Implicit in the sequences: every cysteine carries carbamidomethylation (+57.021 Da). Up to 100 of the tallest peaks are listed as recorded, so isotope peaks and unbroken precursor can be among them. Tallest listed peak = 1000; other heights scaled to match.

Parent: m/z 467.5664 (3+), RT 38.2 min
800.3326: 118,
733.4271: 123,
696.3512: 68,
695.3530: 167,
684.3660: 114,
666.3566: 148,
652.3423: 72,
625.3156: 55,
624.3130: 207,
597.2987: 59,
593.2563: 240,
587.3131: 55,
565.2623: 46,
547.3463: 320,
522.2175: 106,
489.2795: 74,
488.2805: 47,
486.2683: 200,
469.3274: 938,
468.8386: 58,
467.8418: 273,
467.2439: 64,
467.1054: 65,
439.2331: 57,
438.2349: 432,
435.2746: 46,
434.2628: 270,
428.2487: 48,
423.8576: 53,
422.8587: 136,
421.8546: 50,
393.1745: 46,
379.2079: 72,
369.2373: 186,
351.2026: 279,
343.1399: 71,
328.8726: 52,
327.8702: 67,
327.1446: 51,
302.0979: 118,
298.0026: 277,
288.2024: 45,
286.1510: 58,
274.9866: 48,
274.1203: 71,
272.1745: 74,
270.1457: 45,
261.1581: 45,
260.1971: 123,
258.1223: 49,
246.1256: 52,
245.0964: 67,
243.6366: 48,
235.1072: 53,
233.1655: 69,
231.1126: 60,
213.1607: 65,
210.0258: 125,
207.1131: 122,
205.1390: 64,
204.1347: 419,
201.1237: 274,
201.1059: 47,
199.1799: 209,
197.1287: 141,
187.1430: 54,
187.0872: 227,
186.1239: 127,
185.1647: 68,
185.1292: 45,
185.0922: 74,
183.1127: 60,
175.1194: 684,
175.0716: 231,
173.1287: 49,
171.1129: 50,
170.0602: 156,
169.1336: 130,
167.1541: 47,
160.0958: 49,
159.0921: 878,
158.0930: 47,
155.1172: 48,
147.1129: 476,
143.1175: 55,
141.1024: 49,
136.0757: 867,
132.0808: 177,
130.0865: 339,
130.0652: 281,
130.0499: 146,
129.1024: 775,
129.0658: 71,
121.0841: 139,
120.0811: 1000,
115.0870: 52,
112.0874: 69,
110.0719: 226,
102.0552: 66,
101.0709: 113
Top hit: KYN[+0.9840]DALAWSFGK (prob. 99%)
PTMs: deamidation on N3
Theoretical neutral mass: 1399.6772 Da
Mass error: +0.1 ppm
Bond coverage: 8 of 11
Stretches of unproven order: K1-D4
Interpreted peaks: 120.08 (Imm-F); 159.09 (Imm-W); 136.08 (Imm-Y); 129.10 (y1-H2O); 147.11 (y1); 438.23 (y4); 204.13 (y2); 130.09 (y1-NH3); 351.20 (y3); 593.26 (b5); 624.31 (y5); 695.35 (y6); 121.08 (Imm-F isotope); 186.12 (y2-H2O); 302.10 (internal N[+0.9840]DA); 522.22 (b4); 696.35 (y6 isotope); 205.14 (y2 isotope); 625.32 (y5 isotope); 160.10 (Imm-W isotope); 565.26 (a5)

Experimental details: The origin of the sample is Homo sapiens. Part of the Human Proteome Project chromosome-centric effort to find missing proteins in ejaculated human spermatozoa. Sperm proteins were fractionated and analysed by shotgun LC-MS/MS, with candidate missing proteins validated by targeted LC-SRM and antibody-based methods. Conditions of this sample: material: ejaculated spermatozoa. Protein digestion was performed with trypsin. For these spectra the fragmentation method was HCD.